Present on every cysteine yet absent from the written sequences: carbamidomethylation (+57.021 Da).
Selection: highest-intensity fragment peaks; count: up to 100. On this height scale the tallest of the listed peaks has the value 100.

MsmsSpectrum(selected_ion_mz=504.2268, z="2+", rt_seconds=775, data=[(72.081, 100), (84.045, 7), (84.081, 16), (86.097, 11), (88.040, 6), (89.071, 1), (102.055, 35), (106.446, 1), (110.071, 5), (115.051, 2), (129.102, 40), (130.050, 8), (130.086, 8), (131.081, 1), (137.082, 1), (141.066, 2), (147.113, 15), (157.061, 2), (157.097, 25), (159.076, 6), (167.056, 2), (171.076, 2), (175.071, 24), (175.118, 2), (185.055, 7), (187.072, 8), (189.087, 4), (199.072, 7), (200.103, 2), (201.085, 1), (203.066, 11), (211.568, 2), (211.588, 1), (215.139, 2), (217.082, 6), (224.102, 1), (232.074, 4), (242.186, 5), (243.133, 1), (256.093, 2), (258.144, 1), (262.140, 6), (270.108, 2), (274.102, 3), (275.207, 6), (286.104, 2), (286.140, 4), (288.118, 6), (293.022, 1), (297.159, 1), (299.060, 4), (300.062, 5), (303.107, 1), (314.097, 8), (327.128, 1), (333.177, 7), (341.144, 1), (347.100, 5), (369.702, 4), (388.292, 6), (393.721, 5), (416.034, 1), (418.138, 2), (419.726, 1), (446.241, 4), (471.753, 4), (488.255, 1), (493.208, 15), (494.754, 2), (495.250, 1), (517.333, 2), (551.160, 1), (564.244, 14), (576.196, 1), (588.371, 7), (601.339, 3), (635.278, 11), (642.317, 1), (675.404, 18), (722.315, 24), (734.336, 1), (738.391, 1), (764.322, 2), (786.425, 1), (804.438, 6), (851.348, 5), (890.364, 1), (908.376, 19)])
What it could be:
#1 VGESAACADK: 0.99
Mods: only the fixed ones | Elemental formula: C39H66N12O17S | Error: +0.1 ppm | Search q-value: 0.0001 | Measured neutral mass: 1006.439 Da
Peaks accounted for: 72.081 imm(V); 129.102 a2; 102.055 imm(E); 157.097 b2; 722.315 y7; 908.376 y9; 84.081 imm(K-17); 147.113 y1; 493.208 y4; 564.244 y5; 635.278 y6; 130.086 y1-17; 187.072 int. GE; 199.072 int. ES-18; 333.177 y3; 84.045 imm(E-18); 217.082 int. ES; 288.118 int. ESA; 88.040 imm(D); 159.076 int. SA; 262.140 y2; 347.100 int. CAD; 851.348 y8; 189.087 int. ES-28; 232.074 int. AC; 286.140 b3; 274.102 int. GES; 270.108 int. ESA-18; 256.093 int. GES-18; 418.138 int. ACAD; 141.066 int. SA-18; 890.364 y9-18; 131.081 int. SA-28; 258.144 a3

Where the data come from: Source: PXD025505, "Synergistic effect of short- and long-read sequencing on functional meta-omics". Conditions of this sample: organism: human gut metagenome; material: feces; clinical group: healthy; extract: protein fraction from sequential DNA/RNA/protein extraction, in-gel tryptic digest. Enzyme used for proteolysis: trypsin. The peptides were measured on Q Exactive HF.